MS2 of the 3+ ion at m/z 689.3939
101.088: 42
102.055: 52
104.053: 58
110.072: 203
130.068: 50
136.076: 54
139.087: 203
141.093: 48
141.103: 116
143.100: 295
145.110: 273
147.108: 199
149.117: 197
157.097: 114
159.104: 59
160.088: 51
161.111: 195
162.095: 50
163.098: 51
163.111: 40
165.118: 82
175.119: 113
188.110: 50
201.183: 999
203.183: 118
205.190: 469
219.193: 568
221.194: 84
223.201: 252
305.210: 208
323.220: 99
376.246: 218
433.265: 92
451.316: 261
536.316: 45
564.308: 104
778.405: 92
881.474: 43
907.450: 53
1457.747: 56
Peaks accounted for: 451.316 -> y1 +K(itraq8); 376.246 -> b1 +(itraq8)-A; 433.265 -> b2 +G; 564.308 -> b3 +M; 778.405 -> b5 +VD; 907.450 -> b6 +E; 536.316 -> a3; 102.055 -> imm. E; 104.053 -> imm. M; 305.210 -> tag ion
Best match: (itraq8)-AGMVDEFEK(itraq8)K(itraq8)
Estimated confidence: high, 90%
PTMs: an iTRAQ 8-plex tag on the N-terminus, an iTRAQ 8-plex tag on K9 and an iTRAQ 8-plex tag on K10 | Calculated mass: 2065.1646 Da | Matched intensity: 19% | Cleavages seen: 6 of 9 | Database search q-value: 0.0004 | Order taken from the database: V4-D5, F7-K9

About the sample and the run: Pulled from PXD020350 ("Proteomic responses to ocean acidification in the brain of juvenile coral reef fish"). Organism of origin: Acanthochromis polyacanthus. The sample: material: whole brain; time: juvenile, 5 weeks old; extract: protein, tryptic peptides, SCX fractionated; mixed channels: control and elevated CO2 (short-term, long-term, inter-generational) for sensitive and tolerant parental phenotypes. Protein cleavage by trypsin. Spectra from Q Exactive HF.